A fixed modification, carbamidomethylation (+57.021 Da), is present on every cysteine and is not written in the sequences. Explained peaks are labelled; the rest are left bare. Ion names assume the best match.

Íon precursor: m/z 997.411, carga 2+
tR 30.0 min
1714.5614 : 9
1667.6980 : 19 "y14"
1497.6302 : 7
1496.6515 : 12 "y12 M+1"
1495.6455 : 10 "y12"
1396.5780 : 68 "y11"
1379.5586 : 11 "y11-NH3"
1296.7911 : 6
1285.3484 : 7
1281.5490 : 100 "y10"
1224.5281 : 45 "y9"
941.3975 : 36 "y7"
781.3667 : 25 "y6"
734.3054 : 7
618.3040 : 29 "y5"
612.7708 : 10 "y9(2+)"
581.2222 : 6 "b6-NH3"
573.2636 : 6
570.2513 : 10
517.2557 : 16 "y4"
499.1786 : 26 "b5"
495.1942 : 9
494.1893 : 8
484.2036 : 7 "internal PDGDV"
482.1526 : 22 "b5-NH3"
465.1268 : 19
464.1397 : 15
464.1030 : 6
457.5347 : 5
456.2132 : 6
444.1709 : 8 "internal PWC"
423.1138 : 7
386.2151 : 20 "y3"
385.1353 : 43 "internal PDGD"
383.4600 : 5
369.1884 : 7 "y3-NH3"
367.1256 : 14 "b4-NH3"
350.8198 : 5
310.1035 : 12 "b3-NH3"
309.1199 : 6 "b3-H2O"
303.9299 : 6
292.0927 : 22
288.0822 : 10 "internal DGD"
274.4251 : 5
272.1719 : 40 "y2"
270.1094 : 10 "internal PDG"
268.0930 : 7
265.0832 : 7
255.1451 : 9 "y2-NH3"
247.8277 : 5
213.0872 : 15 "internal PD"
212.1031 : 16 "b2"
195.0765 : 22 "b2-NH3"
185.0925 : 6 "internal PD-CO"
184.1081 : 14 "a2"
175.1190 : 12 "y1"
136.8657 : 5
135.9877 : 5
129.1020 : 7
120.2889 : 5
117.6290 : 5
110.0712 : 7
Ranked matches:
  NPDGDVN(+0.98)GPWCYTMNPR 0.99
Molecular formula: C84H120N24O29S2 | Theoretical neutral mass: 1992.8094 Da | Intensity explained: 76% | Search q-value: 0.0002 | Residues the ladder does not order: N1-P2, G4-D5, P9-W10

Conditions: The proteins underwent trypsin digestion. Spectrometer: Q Exactive.